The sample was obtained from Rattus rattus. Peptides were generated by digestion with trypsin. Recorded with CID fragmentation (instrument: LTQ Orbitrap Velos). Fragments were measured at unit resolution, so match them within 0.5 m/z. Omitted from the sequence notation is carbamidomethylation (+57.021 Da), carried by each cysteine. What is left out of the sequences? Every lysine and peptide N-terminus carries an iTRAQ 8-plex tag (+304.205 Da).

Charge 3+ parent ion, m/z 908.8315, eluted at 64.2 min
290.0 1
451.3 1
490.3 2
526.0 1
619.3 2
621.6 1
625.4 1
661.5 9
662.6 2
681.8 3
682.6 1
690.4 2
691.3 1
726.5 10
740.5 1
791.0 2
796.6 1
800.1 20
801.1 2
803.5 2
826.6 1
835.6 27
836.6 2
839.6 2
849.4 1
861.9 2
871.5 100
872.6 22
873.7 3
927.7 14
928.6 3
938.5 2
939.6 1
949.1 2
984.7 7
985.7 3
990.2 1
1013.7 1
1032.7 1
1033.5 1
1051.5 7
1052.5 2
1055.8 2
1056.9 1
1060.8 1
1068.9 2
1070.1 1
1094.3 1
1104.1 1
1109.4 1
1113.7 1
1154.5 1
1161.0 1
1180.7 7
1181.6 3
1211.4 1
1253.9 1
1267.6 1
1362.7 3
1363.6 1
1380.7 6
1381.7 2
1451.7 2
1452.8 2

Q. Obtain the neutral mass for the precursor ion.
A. The calculation (m/z − 1.00728) × 3 returns 2723.473 Da.

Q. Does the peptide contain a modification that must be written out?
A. Yes, it carries oxidation on M12.

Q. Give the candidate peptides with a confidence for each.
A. GTDECAIESIAM[Oxidation]AAIPIPKL (99%)

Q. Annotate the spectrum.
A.
b13²⁺: 835.6
b12²⁺: 800.1
b15²⁺: 927.7
b11²⁺: 726.5
y3: 661.5
y6: 984.7
b7: 1051.5
b8: 1180.7
b10: 1380.7
b10-H2O: 1362.7
y6 13C: 985.7
b10-H2O²⁺: 681.8
b8 13C: 1181.6
b12-H2O²⁺: 791.0
b7 13C: 1052.5
y3 13C: 662.6
b11: 1451.7
b11 13C: 1452.8
b10 13C: 1381.7
b10-H2O 13C: 1363.6